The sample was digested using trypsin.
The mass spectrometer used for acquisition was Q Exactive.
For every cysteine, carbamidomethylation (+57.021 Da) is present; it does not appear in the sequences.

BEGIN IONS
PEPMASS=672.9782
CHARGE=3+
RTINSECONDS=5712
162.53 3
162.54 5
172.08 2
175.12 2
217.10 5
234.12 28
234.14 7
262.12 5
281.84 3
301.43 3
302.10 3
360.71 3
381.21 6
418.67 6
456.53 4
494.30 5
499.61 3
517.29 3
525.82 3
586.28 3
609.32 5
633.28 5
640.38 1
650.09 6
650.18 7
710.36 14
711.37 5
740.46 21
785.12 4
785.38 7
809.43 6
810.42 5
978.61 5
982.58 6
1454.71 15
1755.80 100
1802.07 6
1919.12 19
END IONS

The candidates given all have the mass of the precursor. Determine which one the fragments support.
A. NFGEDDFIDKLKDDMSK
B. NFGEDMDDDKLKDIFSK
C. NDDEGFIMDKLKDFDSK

Best fit: B

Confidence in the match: near certain, 99%
Fragment matches:
1755.80  y15
234.12  a2
1454.71  y12
234.14  y2
785.38  y13^2+
381.21  y3
494.30  y4
978.61  y8
262.12  b2
609.32  y5
302.10  GED internal
360.71  y6-NH3^2+